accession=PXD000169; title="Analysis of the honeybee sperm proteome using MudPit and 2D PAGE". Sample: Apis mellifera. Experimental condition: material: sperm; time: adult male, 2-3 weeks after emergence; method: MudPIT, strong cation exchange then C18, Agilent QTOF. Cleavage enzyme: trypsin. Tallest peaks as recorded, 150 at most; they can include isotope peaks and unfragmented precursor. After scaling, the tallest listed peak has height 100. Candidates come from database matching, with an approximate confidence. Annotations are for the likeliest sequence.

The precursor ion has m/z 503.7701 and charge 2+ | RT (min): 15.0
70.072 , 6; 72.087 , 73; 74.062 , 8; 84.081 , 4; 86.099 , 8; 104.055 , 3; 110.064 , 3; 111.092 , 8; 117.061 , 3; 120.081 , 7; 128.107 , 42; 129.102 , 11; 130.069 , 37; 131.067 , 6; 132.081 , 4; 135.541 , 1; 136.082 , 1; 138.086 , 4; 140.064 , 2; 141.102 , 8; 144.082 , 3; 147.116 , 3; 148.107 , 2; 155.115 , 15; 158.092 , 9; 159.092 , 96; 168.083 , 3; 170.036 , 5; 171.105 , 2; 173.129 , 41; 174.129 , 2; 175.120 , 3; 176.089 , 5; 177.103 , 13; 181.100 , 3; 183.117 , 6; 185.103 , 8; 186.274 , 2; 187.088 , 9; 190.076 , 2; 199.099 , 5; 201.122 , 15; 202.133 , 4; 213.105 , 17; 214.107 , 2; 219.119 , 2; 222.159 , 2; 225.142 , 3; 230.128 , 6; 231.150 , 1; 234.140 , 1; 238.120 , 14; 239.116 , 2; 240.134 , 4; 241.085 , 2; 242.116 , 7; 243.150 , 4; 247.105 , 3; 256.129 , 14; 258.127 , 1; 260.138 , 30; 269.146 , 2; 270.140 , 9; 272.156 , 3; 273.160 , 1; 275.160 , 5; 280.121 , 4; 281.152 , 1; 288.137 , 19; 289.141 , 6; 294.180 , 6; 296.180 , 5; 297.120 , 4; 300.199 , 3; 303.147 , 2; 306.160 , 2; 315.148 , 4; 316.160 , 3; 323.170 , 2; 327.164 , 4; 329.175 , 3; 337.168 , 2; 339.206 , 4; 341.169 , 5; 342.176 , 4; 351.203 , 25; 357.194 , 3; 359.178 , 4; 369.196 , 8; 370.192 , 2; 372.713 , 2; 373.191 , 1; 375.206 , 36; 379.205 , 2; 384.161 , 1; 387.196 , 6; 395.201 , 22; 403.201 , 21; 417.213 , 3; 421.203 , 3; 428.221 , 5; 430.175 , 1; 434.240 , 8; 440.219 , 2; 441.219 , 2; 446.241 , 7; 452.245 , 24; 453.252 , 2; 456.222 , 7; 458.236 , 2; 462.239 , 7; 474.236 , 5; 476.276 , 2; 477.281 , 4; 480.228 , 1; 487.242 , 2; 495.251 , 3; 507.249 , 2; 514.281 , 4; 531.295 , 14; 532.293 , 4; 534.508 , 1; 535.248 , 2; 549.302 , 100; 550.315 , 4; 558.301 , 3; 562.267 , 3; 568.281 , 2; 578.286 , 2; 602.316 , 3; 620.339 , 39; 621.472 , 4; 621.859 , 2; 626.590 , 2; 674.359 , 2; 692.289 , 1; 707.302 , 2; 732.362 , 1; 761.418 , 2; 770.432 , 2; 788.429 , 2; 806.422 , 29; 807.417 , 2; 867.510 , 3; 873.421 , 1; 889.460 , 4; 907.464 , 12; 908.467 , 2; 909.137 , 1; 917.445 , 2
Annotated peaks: y1 147.116, y2 294.180, y3 351.203, y4 452.245, y5 549.302, y5²⁺ 275.160, y6 620.339, y7 806.422, y8 907.464, b2 201.122, b3 387.196, b4 458.236, y1-H2O 129.102, y4-H2O 434.240, y5-H2O 531.295, y6-H2O 602.316, y7-H2O 788.429, y7-NH3²⁺ 395.201, y8-H2O 889.460, b2-H2O 183.117, b3-H2O 369.196, b4-H2O 440.219, a2 173.129, prec-NH3²⁺ 495.251, internal WA-CO 230.128, internal PTG-H2O 238.120, internal PTG 256.129, internal WA 258.127, internal TW-CO 260.138, internal APT 270.140, internal TW 288.137, internal APTG 327.164, internal PTGF 403.201, internal TWAP 456.222, immonium T 74.062, immonium K-NH3 84.081, immonium F 120.081, immonium W 159.092, a2 M+1 174.129, internal TW M+1 289.141, y4 M+1 453.252, y5-H2O M+1 532.293, y5 M+1 550.315, y7 M+1 807.417, y8 M+1 908.467
Putative peptide: VTWAPTGFK, probability 0.99
Mods: none; Monoisotopic mass: 1005.5284 Da; Precursor error: -2.7 ppm; Matched intensity: 55%; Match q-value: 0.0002; Measured neutral mass: 1005.526 Da; Cleavage: one end was not made by the enzyme; Order taken from the database: none